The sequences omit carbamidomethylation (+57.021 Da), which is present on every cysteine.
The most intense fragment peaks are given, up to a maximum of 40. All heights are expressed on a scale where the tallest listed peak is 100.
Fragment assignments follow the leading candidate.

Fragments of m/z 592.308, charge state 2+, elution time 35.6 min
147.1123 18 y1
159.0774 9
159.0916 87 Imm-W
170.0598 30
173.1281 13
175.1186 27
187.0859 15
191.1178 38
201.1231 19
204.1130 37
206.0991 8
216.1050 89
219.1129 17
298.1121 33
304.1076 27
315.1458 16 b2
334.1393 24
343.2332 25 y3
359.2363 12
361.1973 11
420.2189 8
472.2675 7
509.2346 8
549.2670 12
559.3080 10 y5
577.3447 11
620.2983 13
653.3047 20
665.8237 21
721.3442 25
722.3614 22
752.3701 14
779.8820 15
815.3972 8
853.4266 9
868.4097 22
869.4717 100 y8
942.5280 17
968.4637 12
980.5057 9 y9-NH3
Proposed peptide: WQPNVSEPVK
Estimated confidence: high
Mods: none; Molecular formula: C54H82N14O16; Theoretical neutral mass: 1182.6033 Da; Explained intensity: 29%; Backbone bonds with an ion: 4 of 9; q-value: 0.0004; Protein's organism: Bos taurus
Likely also present: DSLFTAESGTR, 2+, precursor 592.28. Ions: y1 at 175.1186; y4 at 420.2189; y6 at 620.2983; y7 at 721.3442; y8 at 868.4097

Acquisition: Taxonomy: Bos taurus. Experimental condition: material: anterior pituitary; treatment: high plane of nutrition; time: 21 weeks of age. The enzyme used for digestion was trypsin. MS instrument: Q Exactive HF | fragmentation: HCD.